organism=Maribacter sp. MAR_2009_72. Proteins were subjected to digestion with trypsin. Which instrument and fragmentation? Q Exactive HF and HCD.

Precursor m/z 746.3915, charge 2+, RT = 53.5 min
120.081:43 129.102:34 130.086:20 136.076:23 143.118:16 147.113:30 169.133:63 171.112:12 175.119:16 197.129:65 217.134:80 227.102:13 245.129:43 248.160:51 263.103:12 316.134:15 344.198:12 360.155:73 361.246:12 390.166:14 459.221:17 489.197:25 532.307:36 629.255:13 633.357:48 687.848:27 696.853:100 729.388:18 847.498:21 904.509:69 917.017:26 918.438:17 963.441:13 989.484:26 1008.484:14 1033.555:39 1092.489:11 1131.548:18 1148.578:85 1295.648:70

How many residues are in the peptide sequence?
Length: 14 residues.

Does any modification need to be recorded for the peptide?
No, there is none to report.

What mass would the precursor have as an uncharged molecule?
1490.768 Da, found by subtracting 1.00728 from the m/z and multiplying the difference by 2.

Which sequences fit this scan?
VPFDEGTLTGNITK [85%]; alternatively VPFDEGTLTGNLTK [15%]
Mass alone cannot separate the I and L versions.

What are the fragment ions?
120.081,Imm-F
129.102,y1-H2O
130.086,y1-NH3
147.113,y1
169.133,a2
197.129,b2
217.134,PF-CO internal
245.129,PF internal
248.160,y2
263.103,FD internal
344.198,b3
360.155,PFD internal
361.246,y3
459.221,b4
489.197,PFDE internal
532.307,y5
633.357,y6
687.848,y13-H2O²⁺
696.853,y13²⁺
847.498,y8
904.509,y9
1033.555,y10
1148.578,y11
1295.648,y12

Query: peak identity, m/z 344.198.
Identity of m/z 344.198: b3 - the first 3 residues (VPF), charge 1+.

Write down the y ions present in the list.
y1, y2, y3, y5, y6, y8, y9, y10, y11, y12 and y13.

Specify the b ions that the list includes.
b2, b3 and b4.

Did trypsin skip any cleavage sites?
Missed sites: 0.